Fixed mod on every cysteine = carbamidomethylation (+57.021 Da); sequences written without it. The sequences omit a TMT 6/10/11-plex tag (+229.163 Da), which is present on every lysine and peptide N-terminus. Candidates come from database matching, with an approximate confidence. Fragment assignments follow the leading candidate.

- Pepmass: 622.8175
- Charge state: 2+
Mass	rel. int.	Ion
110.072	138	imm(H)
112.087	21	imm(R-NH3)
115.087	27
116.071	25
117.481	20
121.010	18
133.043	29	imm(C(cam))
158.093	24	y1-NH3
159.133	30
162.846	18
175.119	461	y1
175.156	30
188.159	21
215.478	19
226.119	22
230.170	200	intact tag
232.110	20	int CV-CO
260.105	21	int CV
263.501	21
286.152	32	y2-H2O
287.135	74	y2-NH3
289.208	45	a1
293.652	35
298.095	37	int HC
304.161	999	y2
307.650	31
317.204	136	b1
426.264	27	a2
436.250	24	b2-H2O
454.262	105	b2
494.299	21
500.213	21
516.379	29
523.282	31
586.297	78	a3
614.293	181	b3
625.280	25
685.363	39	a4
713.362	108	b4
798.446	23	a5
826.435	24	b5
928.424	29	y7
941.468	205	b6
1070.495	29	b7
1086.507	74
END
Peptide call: SHCVIDER (0.99)
Modifications: only the fixed ones
Molecular formula: C48[13C]4H86N15[15N]O17S
Monoisotopic mass: 1243.6182 Da
Error: +1.8 ppm
Intensity explained: 86%
Backbone bonds with an ion: 7 of 7
Protein's organism: Homo sapiens
Measured neutral mass: 1243.620 Da

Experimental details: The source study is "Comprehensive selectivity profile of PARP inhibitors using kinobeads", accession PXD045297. Sample origin: Homo sapiens. Experimental condition: material: lysate mix of HEK293, K-562, HepG2 cells and placenta; method: kinobeads pull-down, TMT labelled. The peptides come from proteins digested with trypsin.